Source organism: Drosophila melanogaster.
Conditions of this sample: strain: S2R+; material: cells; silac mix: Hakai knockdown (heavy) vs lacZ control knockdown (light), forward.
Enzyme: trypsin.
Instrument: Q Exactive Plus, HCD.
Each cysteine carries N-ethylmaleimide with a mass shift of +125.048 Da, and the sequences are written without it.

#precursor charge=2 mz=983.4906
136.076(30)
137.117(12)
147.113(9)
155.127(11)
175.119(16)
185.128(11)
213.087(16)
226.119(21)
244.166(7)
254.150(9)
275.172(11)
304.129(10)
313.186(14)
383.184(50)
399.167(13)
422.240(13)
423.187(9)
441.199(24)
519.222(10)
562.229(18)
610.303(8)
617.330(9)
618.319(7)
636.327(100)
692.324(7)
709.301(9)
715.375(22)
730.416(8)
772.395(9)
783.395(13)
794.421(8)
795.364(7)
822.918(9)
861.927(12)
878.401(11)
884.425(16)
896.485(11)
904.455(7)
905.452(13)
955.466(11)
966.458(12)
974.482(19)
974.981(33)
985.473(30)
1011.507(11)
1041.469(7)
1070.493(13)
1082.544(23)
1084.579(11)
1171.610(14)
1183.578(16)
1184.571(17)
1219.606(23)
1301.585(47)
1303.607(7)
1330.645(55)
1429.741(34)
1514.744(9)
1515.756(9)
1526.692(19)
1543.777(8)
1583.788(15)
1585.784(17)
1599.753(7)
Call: GVSHADDLSYQFSSLLAR (90%)
Elemental formula: C86H132N24O29 | Monoisotopic mass: 1964.9592 Da | Precursor mass error: +3.8 ppm | Bonds covered: 6 of 17 | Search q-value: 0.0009 | Species: Drosophila melanogaster | Order taken from the database: G1-S3, D6-L8, Y10-A17
Annotated peaks: immonium Y (136.08); y1 (175.12); b3-18 (226.12); b8 (795.36); y15(2+) (861.93); precursor-18(2+) (974.48); precursor-17(2+) (974.98); y9 (1084.58); y10 (1171.61); y13 (1514.74); y13 iso1 (1515.76); y14 (1585.78)